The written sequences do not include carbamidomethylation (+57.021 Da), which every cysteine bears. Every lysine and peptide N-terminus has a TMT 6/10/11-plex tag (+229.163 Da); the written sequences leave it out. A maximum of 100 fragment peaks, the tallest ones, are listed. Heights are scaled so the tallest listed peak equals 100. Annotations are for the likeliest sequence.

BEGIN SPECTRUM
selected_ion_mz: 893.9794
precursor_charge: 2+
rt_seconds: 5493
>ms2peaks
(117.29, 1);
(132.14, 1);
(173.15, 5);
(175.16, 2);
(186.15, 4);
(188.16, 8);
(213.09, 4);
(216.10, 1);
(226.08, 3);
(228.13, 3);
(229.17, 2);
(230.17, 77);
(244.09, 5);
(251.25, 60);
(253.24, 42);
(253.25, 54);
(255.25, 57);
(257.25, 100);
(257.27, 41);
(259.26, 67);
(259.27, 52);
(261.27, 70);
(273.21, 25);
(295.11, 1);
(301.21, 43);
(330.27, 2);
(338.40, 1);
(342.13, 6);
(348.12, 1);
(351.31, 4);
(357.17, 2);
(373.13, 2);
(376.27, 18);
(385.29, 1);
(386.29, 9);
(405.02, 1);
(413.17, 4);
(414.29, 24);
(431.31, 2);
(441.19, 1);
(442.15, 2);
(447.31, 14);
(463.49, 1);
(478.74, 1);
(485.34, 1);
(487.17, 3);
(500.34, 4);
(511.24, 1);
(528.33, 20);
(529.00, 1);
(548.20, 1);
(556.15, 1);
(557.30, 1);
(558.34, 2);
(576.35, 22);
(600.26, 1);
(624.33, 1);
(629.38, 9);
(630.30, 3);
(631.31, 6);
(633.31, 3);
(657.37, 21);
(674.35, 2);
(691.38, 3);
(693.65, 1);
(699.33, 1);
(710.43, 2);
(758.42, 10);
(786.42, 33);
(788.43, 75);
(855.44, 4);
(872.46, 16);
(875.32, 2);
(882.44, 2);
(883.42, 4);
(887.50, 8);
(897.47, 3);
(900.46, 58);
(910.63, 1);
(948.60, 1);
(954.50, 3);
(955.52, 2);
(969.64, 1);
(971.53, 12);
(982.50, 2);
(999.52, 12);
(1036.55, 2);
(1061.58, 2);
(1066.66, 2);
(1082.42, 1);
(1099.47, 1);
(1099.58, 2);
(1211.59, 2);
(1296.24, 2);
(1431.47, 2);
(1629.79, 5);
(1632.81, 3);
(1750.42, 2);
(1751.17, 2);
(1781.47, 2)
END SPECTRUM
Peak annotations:
230.17: intact tag
273.21: a1
301.21: b1
342.13: internal-PDE
357.17: internal-LNE
373.13: internal-NEE
376.27: y1
386.29: a2
413.17: internal-PDEA
414.29: b2
441.19: internal-VPDE
447.31: y2
487.17: internal-NEEN
500.34: a3
528.33: b3
558.34: y3-H2O
576.35: y3
629.38: a4
657.37: b4
674.35: y4-NH3
691.38: y4
758.42: a5
786.42: b5
788.43: y5
872.46: a6
882.44: b6-H2O
883.42: b6-NH3
887.50: y6
900.46: b6
971.53: a7
982.50: b7-NH3
999.52: b7
Match: ALNEENVPDEAK (prob. 0.99)
Modifications: only the fixed ones
Elemental formula: C71[13C]8H129N17[15N]2O27
Monoisotopic mass: 1785.9514 Da
Precursor error: -4.0 ppm
Explained intensity: 44%
Bonds covered: 11 of 11
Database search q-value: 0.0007
Protein match: Actin-modulator (MGAL_10B002664, A0A8B6D0L8)
Neutral mass: 1785.944 Da

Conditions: Organism of origin: Mytilus galloprovincialis. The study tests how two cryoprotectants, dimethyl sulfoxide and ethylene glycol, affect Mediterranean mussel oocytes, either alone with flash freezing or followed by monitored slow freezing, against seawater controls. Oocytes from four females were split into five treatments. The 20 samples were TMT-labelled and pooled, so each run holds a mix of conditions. Sample details: material: oocytes; multiplexed conditions: seawater control, DMSO 1.5 M, ethylene glycol 1.5 M, each cryoprotectant with flash freezing or monitored slow freezing; fraction: 1. The peptides result from digestion with trypsin. Acquired on LTQ Orbitrap Elite.